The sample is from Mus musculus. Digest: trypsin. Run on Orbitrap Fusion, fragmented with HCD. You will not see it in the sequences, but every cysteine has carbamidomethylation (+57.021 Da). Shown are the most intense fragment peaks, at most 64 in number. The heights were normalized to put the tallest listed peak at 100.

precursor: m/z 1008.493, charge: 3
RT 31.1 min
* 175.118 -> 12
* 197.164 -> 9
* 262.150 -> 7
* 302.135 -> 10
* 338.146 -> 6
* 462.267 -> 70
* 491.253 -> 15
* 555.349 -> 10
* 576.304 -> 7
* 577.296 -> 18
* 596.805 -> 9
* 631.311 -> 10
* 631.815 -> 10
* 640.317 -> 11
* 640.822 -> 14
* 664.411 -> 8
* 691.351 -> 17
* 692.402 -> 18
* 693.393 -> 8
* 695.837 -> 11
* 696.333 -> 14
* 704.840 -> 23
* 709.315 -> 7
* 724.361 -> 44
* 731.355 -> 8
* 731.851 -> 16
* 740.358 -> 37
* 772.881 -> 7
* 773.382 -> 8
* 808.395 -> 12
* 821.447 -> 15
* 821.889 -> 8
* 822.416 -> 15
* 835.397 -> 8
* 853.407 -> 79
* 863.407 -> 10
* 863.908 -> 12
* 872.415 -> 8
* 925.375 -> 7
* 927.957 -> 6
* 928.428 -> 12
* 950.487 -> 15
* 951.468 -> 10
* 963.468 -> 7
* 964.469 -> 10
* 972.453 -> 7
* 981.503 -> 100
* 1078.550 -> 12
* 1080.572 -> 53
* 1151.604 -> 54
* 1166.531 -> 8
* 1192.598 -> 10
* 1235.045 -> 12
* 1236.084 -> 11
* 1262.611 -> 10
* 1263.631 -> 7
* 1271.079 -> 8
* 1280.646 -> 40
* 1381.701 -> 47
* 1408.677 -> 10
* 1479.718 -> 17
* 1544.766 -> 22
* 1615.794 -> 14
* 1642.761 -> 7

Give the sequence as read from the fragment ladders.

The precursor has m/z 1008.493 and charge 3+, which gives a neutral mass of 3022.457 Da.

y series (read from the C-terminus; start 19.018, water plus a proton):
y1 175.118: +156.100 = R
y2 262.150: +87.032 = S
y4 462.267: +200.117 = a gap, perhaps L/I + S, or T + V
y5 577.296: +115.029 = D
y6 724.361: +147.065 = F
y7 853.407: +129.046 = E
y8 981.503: +128.096 = K
y9 1080.572: +99.069 = V
y10 1151.604: +71.032 = A
y11 1280.646: +129.042 = E
y12 1381.701: +101.055 = T
y13 1544.766: +163.065 = Y
y14 1615.794: +71.028 = A
What is left from the last y ion to MH+: 1407.67 = an open gap

Series: b; read from: N-terminus; start: a proton (1.007):
b ion 555.349: +554.342 = an open gap
b ion 692.402: +137.053 = H
b ion 821.447: +129.045 = E
b ion 950.487: +129.040 = E
b ion 1078.550: +128.063 = Q
b ion 1192.598: +114.048 = N
b ion 1408.677: +216.079 = a gap, perhaps D + T, or E + S
b ion 1479.718: +71.041 = A

Result: [gap 554.342]HEEQN[gap 216.079]AYTEAVKEFD[gap 200.117]SR, incomplete where a mass is shown.

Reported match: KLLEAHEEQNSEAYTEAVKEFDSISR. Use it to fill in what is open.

554.342 Da is KLLEA, whose residues add up to 554.343.
216.079 Da is SE, whose residues add up to 216.075.
200.117 Da is SI, whose residues add up to 200.116.
The peptide's calculated mass is 3022.452 Da.

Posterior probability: 0.99
Identified fragments: 175.12 = y1+; 262.15 = y2+; 302.14 = internal-TEA; 338.15 = internal-EAH; 462.27 = y4+; 491.25 = y8++; 555.35 = b5+; 576.30 = y10++; 577.30 = y5+; 596.81 = b10++; 631.31 = b11-H2O++; 631.82 = b11-NH3++; 640.32 = b11++; 640.82 = y11++; 664.41 = a6+; 691.35 = y12++; 692.40 = b6+; 695.84 = b12-H2O++; 696.33 = b12-NH3++; 704.84 = b12++; 724.36 = y6+; 731.36 = b13-H2O++; 731.85 = b13-NH3++; 740.36 = b13++; 772.88 = y13++; 773.38 = y13++ 13C; 808.40 = y14++; 821.45 = b7+; 821.89 = b14++; 835.40 = y7-H2O+; 853.41 = y7+; 863.41 = b15-H2O++; 863.91 = b15-NH3++; 872.42 = b15++; 928.43 = b16-NH3++; 950.49 = b8+; 964.47 = y8-NH3+; 972.45 = b17++; 981.50 = y8+; 1078.55 = b9+; 1080.57 = y9+; 1151.60 = y10+; 1166.53 = y20++; 1192.60 = b10+; 1235.05 = y21++; 1262.61 = b11-NH3+; 1263.63 = y11-NH3+; 1280.65 = y11+; 1381.70 = y12+; 1408.68 = b12+; 1479.72 = b13+; 1544.77 = y13+; 1615.79 = y14+; 1642.76 = b14+